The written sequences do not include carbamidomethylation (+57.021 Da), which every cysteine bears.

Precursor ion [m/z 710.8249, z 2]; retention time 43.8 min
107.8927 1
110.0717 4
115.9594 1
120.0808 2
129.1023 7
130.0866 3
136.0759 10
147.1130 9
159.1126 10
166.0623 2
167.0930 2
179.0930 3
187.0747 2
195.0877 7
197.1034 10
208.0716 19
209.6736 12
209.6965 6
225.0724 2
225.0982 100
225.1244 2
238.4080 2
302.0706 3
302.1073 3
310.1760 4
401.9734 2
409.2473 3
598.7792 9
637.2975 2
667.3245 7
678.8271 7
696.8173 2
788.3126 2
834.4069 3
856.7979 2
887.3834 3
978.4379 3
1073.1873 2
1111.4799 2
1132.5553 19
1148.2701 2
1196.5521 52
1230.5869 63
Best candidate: SHPDDIM[+15.9949]AEVYK (prob. 90%)
Explained intensity: 58%
Bond coverage: 4 of 11
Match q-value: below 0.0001
Neutral mass: 1419.635 Da
Order taken from the database: S1-H2, P3-E9
Identified fragments:
mz,ion
225.10,b2
1196.55,y10
1132.56,y10-64
136.08,immonium Y
197.10,a2
147.11,y1
598.78,y10^2+
678.83,precursor-64^2+
129.10,y1-18
310.18,y2
110.07,immonium H
130.09,y1-17
409.25,y3
1111.48,b10

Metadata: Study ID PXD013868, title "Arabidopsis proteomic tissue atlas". Taxonomy: Arabidopsis thaliana. Sample details: strain: Columbia-0; genotype: wild type. enzyme=trypsin. Acquisition details: instrument Q Exactive HF, fragmentation HCD.